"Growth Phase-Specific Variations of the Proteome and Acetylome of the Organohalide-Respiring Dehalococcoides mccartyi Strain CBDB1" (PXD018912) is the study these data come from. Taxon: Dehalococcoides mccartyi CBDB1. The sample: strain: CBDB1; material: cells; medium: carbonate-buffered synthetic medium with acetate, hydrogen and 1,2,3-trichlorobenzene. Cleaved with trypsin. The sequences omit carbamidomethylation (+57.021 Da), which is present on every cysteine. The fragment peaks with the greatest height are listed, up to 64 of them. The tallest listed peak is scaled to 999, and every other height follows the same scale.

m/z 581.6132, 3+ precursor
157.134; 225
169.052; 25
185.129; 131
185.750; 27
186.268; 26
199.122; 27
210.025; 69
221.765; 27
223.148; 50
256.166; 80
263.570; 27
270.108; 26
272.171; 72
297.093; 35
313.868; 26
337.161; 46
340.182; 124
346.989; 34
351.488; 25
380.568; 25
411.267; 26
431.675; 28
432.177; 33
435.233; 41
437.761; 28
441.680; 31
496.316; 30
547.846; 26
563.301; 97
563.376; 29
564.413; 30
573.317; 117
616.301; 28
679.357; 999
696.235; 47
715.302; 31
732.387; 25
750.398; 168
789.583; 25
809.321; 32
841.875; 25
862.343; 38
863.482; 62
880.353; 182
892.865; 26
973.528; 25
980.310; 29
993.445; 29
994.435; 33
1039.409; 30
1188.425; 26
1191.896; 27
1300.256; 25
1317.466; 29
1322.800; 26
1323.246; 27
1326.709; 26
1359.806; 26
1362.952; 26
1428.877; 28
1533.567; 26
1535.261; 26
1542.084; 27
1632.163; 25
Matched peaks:
272.171,y2 +PR
435.233,y3 +Y
679.357,y5 +PF
340.182,y5^2+
750.398,y6 +A
863.482,y7 +L
185.129,b2 +AL
256.166,b3 +A
880.353,b9
993.445,b10 +L
715.302,b8-18
862.343,b9-18
157.134,a2
Top candidate: ALAAGDM[Oxidation]SM[Oxidation]LAPFYPR
Chance of being right: 90%
Modified residues: oxidation on M7 and oxidation on M9 | Elemental formula: C77H119N19O23S2 | Monoisotopic mass: 1741.8168 Da | Error: +0.6 ppm | Intensity explained: 57% | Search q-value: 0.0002 | Taxon: Dehalococcoides mccartyi | Observed mass: 1741.818 Da